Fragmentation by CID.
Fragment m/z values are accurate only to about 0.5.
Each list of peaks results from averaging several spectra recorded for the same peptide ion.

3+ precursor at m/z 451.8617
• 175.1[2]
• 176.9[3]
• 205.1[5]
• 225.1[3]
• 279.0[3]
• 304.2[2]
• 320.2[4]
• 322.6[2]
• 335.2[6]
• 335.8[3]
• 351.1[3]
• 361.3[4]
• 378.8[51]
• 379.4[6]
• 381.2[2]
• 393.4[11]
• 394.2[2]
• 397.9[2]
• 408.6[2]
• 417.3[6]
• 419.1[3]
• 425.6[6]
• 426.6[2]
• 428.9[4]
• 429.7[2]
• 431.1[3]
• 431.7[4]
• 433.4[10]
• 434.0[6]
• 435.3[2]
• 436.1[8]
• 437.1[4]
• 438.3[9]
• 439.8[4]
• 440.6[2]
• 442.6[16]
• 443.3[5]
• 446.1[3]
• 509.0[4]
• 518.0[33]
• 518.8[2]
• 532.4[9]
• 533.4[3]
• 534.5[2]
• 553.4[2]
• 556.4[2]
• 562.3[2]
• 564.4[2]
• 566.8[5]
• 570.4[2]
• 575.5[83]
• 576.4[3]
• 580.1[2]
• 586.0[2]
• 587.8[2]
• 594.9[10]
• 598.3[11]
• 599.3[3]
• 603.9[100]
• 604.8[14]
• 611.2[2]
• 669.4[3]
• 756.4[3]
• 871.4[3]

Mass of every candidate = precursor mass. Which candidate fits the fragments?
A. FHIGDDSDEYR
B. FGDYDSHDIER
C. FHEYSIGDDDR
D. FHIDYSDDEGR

Option B: FGDYDSHDIER. b and y ions that find a matching peak: 7 for A, 16 for B, 4 for C and 5 for D.

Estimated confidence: very high, 99%
Marked peaks:
- y_1, 175.1
- b_2, 205.1
- b_3, 320.2
- y_5++, 335.2
- y_6++, 378.8
- y_3, 417.3
- y_7++, 436.1
- y_8++, 518.0
- y_4, 532.4
- y_4 isotope, 533.4
- y_9++, 575.5
- y_10-H2O++, 594.9
- b_5, 598.3
- b_5 isotope, 599.3
- y_10++, 603.9
- y_5, 669.4
- y_6, 756.4
- y_7, 871.4